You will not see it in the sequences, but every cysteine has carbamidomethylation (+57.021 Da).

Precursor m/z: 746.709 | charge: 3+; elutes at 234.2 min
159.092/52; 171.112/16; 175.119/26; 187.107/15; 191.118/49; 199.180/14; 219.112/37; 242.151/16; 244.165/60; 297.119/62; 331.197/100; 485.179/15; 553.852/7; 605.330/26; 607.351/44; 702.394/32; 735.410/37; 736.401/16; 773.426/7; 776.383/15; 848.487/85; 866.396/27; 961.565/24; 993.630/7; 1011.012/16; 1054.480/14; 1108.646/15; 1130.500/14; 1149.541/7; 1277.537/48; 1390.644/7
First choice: FAMSSFKDESFILQYLSPK
Estimated probability: 90%
Elemental formula: C105H156N22O30S | Theoretical neutral mass: 2237.1078 Da | Source protein: Type IV piliation protein (ycgB, Q88QU1) | Protein positions: 371-389 | Taxon: Pseudomonas putida | Residues the ladder does not order: F1-A2, M3-S10, Y15-L16, P18-K19
Matched peaks: 191.118 (a2); 219.112 (b2); 242.151 (int(LQ)); 244.165 (y2); 331.197 (y3); 607.351 (y5); 735.410 (y6); 848.487 (y7); 961.565 (y8); 1108.646 (y9); 1130.500 (b10); 1277.537 (b11); 1390.644 (b12)

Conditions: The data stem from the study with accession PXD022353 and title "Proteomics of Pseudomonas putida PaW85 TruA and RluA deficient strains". The material is from Pseudomonas putida KT2440. Sample conditions: strain: PaW85 (KT2440 isogenic); material: whole cells; genotype: rluA deletion; medium: M9 glucose + casamino acids; time: mid-log phase. Digestion of the proteins employed trypsin. Instrument | LTQ Orbitrap XL.